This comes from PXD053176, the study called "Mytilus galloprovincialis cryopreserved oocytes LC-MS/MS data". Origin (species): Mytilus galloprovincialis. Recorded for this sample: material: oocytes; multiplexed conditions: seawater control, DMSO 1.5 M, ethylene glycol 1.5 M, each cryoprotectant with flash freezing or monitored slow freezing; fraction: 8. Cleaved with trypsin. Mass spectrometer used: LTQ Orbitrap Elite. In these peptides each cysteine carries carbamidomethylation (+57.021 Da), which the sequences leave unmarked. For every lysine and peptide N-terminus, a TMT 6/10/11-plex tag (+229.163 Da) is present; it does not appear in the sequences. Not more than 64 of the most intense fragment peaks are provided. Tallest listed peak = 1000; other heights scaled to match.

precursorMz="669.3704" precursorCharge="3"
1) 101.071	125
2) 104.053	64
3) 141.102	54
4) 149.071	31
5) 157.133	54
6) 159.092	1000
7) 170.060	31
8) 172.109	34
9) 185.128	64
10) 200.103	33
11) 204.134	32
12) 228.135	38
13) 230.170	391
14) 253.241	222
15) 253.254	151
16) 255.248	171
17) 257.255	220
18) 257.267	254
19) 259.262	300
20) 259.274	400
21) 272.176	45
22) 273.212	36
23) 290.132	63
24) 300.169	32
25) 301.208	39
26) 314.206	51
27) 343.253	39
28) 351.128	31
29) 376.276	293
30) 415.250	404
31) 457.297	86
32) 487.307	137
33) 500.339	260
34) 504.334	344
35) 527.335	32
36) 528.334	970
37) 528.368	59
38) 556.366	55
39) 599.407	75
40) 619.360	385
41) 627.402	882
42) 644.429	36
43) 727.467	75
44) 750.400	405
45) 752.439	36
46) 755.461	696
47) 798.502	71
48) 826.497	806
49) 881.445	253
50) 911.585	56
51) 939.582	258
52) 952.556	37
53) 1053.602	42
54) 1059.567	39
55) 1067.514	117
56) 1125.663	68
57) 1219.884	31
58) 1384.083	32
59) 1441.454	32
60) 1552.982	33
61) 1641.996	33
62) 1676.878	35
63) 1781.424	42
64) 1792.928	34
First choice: ANIVQALWMMDQK [99%]
Calculated monoisotopic mass: 2005.0895 Da
Share of listed intensity explained: 76%
Neutral mass: 2005.089 Da
Residues the ladder does not order: none
Ions assigned:
1) 101.071	125 [Imm-Q]
2) 104.053	64 [Imm-M]
3) 141.102	54 [unassigned]
4) 149.071	31 [unassigned]
5) 157.133	54 [int. AL-CO]
6) 159.092	1000 [Imm-W]
7) 170.060	31 [unassigned]
8) 172.109	34 [int. QA-CO]
9) 185.128	64 [int. AL]
10) 200.103	33 [int. QA]
11) 204.134	32 [unassigned]
12) 228.135	38 [int. NI]
13) 230.170	391 [intact tag]
14) 253.241	222 [unassigned]
15) 253.254	151 [unassigned]
16) 255.248	171 [unassigned]
17) 257.255	220 [unassigned]
18) 257.267	254 [unassigned]
19) 259.262	300 [unassigned]
20) 259.274	400 [unassigned]
21) 272.176	45 [int. LW-CO]
22) 273.212	36 [a1]
23) 290.132	63 [unassigned]
24) 300.169	32 [int. LW]
25) 301.208	39 [b1]
26) 314.206	51 [unassigned]
27) 343.253	39 [unassigned]
28) 351.128	31 [unassigned]
29) 376.276	293 [y1]
30) 415.250	404 [b2]
31) 457.297	86 [unassigned]
32) 487.307	137 [y2-NH3]
33) 500.339	260 [a3]
34) 504.334	344 [y2]
35) 527.335	32 [unassigned]
36) 528.334	970 [b3]
37) 528.368	59 [unassigned]
38) 556.366	55 [unassigned]
39) 599.407	75 [a4]
40) 619.360	385 [y3]
41) 627.402	882 [b4]
42) 644.429	36 [unassigned]
43) 727.467	75 [a5]
44) 750.400	405 [y4]
45) 752.439	36 [unassigned]
46) 755.461	696 [b5]
47) 798.502	71 [a6]
48) 826.497	806 [b6]
49) 881.445	253 [y5]
50) 911.585	56 [a7]
51) 939.582	258 [b7]
52) 952.556	37 [unassigned]
53) 1053.602	42 [unassigned]
54) 1059.567	39 [unassigned]
55) 1067.514	117 [y6]
56) 1125.663	68 [b8]
57) 1219.884	31 [unassigned]
58) 1384.083	32 [unassigned]
59) 1441.454	32 [unassigned]
60) 1552.982	33 [unassigned]
61) 1641.996	33 [unassigned]
62) 1676.878	35 [unassigned]
63) 1781.424	42 [unassigned]
64) 1792.928	34 [unassigned]